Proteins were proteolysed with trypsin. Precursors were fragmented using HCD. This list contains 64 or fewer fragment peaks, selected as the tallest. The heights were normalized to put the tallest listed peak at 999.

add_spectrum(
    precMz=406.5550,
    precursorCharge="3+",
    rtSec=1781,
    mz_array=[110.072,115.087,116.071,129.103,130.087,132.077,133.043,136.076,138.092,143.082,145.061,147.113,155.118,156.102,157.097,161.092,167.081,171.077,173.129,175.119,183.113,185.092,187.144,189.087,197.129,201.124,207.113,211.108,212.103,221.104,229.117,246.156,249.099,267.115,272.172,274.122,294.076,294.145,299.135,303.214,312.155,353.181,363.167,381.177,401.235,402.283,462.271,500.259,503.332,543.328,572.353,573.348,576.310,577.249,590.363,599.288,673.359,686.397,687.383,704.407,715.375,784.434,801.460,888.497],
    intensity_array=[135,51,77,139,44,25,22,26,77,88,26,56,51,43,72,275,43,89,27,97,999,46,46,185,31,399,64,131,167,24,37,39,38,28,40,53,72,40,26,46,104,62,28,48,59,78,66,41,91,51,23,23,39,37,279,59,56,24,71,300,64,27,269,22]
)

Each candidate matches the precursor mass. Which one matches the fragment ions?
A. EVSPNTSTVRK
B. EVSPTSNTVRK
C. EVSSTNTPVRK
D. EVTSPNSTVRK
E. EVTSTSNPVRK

The answer is D, EVTSPNSTVRK.

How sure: very strong
Fragment assignments:
a2: 201.124
y6: 704.407
y5: 590.363
y7: 801.460
y1-H2O: 129.103
b2-H2O: 211.108
b3-H2O: 312.155
y4: 503.332
y3: 402.283
y6-NH3: 687.383
y7^2: 401.235
y1: 147.113
y2: 303.214
y1-NH3: 130.087
b2: 229.117
y7-NH3: 784.434
internal-SPN: 299.135
y6-H2O: 686.397
y5-H2O: 572.353
y8: 888.497